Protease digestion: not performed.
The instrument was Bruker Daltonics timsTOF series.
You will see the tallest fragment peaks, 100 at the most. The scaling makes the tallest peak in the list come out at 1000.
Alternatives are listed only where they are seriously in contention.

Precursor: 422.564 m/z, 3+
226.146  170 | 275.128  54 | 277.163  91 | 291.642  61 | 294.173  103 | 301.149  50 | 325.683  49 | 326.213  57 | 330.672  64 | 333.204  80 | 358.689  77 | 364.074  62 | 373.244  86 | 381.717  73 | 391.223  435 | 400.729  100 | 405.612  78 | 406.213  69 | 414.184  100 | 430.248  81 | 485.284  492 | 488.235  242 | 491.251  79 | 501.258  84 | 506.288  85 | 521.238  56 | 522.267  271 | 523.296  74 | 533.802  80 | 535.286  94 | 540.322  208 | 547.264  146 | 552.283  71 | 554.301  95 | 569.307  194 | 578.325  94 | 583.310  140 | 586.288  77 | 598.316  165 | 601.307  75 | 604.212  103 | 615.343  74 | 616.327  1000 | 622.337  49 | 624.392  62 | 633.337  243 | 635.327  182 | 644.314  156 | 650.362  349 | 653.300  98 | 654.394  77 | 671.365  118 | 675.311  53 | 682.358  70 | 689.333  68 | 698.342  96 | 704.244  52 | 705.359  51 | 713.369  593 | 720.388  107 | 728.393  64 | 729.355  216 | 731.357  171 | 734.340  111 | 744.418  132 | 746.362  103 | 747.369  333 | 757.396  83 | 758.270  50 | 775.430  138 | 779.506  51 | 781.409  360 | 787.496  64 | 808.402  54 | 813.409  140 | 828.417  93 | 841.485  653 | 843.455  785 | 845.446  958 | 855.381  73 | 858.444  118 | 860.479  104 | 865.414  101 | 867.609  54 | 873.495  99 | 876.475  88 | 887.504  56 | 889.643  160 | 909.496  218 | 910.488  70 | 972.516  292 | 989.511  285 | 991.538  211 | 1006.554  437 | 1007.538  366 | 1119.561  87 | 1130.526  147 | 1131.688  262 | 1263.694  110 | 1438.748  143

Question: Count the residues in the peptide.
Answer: The peptide is 10 residues long.

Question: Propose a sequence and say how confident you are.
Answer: KMPKMKMPKF, secure

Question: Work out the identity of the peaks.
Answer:
616.33,b5
713.37,internal-PKMKMP
485.28,b4
1006.55,y8
391.22,y3
781.41,y6
650.36,y5
972.52,b8
989.51,y8-NH3
522.27,y4
633.34,y5-NH3
488.24,internal-MPKM
909.50,y7
569.31,y9(2+)
598.32,b5-H2O
744.42,b6
858.44,b7-NH3
294.17,y2
910.49,y7 isotope
325.68,y5(2+)